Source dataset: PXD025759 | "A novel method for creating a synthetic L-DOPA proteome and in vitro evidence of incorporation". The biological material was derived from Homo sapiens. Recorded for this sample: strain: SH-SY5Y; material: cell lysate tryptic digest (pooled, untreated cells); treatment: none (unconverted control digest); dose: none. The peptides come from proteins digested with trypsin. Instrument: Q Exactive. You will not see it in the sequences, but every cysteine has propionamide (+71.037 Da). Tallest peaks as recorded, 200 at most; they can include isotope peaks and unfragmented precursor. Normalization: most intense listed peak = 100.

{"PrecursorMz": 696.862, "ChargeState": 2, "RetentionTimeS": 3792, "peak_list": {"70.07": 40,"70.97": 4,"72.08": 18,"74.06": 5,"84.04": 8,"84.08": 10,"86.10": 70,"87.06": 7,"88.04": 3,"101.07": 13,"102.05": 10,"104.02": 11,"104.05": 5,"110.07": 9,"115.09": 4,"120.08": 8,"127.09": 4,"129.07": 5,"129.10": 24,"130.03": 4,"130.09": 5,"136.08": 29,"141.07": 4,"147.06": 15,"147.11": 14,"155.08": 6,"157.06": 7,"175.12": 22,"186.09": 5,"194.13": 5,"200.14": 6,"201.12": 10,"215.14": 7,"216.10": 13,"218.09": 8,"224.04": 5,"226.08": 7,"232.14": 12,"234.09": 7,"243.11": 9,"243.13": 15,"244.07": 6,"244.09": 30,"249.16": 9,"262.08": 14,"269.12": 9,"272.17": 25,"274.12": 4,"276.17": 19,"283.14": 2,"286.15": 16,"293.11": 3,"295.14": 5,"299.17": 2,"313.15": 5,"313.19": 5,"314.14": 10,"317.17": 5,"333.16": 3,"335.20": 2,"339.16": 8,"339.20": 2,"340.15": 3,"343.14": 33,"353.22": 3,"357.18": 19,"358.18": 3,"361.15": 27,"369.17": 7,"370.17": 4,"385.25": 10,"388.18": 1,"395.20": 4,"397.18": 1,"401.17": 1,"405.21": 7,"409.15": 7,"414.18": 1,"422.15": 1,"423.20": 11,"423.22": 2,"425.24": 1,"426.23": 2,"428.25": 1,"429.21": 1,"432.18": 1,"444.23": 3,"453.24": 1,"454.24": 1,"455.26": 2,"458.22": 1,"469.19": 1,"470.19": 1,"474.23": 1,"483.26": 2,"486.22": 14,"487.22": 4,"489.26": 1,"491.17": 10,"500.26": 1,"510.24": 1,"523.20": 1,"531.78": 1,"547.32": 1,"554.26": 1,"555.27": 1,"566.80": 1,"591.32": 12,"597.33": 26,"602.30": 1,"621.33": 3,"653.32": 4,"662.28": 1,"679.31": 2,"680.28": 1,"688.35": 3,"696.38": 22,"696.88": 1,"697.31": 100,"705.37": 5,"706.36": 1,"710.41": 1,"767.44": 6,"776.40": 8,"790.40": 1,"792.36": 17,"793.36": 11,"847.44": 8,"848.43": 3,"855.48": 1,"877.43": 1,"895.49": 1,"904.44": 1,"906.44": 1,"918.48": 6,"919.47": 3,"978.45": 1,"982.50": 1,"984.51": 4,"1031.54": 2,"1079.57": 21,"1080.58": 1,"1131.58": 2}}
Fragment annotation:
175.12 → y1 +R
272.17 → y2 +P
385.25 → y3 +L
597.33 → y5 +PD
710.41 → y6 +L
767.44 → y7 +G
895.49 → y8 +Q
129.07 → b2 +GA
186.09 → b3 +G
243.11 → b4 +G
314.14 → b5 +A
483.26 → y4-NH3
531.78 → y10-NH3(2+)
101.07 → a2
286.15 → a5
688.35 → p-NH3(2+)
283.14 → int GGAP
295.14 → int PSQ-H2O
313.15 → int PSQ
370.17 → int PSQG
70.07 → Imm-P
84.04 → Imm-Q-NH3
86.10 → Imm-L/I
88.04 → Imm-D
Likeliest peptide: GAGGAPSQGLPDLPR [0.90]
Calculated mass: 1391.7157 Da
Backbone bonds with an ion: 11 of 14
Protein match: Transmembrane protein 229A (TMEM229A, B2RXF0)
Taxon: Homo sapiens
Probably co-isolated: CSVLAAANPVYGR [z=2] - y2 232.14, b2 262.08, b3 361.15, y3 395.20, b4 474.23, y5 591.32, y7 776.40, y8 847.44, y9 918.48